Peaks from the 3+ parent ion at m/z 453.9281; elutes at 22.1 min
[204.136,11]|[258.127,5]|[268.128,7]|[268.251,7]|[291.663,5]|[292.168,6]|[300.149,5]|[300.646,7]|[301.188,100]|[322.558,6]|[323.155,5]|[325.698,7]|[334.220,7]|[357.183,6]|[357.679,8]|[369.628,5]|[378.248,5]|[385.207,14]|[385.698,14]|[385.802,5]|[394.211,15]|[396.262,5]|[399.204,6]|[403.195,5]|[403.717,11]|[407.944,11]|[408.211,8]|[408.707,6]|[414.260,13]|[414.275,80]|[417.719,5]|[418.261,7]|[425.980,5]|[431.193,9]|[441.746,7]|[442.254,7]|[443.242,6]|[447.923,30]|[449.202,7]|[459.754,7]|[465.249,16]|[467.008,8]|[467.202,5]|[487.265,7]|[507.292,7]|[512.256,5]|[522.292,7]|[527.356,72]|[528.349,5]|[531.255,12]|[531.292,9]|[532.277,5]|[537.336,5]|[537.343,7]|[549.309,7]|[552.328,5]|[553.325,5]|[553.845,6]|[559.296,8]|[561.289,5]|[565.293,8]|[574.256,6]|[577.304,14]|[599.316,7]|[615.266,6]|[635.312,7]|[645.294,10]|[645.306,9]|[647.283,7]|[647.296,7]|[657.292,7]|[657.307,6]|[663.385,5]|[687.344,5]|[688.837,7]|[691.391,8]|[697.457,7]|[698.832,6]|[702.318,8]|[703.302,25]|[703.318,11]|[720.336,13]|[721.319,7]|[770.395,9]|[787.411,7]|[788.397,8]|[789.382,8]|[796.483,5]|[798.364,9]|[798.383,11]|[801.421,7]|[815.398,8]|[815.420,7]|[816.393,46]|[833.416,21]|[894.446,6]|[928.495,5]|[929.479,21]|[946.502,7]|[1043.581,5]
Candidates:
* QQKYDGIILPGK | very high, 99%
Molecular formula: C62H102N16O18 | Calculated monoisotopic mass: 1358.7558 Da | Error: +4.9 ppm | Cleavages seen: 7 of 11 | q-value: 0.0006 | From protein: Large ribosomal subunit protein uL5 (Rpl11, Q9CXW4) | Location: 167-178 | Species: Mus musculus
Assignments: 301.188 y3, 414.275 y4, 527.356 y5, 816.393 b7-17, 447.923 prec-18^3+, 703.302 b6-17, 833.416 b7, 929.479 b8-17, 465.249 b8-17^2+, 720.336 b6, 531.255 b4-17, 204.136 y2, 645.294 b5-18, 815.398 b7-18, 702.318 b6-18, 408.211 b7-18^2+, 697.457 y7, 946.502 b8, 449.202 int. YDGI, 292.168 int. KY, 552.328 y10^2+, 323.155 b5-18^2+, 928.495 b8-18, 396.262 y4-18

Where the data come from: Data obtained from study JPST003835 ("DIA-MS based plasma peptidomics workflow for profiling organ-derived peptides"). Organism of origin: Mus musculus. The peptides were measured without protease digestion. Instrument | timsTOF HT.